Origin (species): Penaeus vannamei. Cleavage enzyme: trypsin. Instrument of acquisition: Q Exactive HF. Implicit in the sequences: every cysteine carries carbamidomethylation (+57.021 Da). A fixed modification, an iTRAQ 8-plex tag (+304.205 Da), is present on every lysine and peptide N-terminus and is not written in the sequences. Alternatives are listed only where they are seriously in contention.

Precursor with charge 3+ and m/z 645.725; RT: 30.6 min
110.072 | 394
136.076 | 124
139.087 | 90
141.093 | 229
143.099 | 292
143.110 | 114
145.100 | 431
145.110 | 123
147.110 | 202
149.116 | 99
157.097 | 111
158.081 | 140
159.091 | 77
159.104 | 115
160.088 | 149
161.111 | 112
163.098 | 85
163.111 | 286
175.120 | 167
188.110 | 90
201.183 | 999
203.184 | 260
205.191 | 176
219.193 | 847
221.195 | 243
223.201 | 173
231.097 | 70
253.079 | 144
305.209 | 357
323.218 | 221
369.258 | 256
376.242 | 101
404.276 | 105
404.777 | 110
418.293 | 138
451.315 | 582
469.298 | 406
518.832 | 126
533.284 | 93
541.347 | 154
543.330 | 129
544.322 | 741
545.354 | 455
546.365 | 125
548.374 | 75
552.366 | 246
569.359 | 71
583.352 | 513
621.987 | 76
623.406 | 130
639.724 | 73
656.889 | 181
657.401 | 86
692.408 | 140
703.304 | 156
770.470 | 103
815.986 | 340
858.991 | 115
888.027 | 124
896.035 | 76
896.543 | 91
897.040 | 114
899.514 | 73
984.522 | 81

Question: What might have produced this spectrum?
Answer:
* KALDEFATK, almost certain

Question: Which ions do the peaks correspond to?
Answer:
cleaved tag	305.209
b1++	369.258
b2++	404.777
y1	451.315
b4++	518.832
y2	552.366
b5++	583.352
y3	623.406
precursor-H2O+++	639.724
b6++	656.889
b7++	692.408
y4	770.470
y5	899.514

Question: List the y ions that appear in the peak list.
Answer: y1, y2, y3, y4 and y5.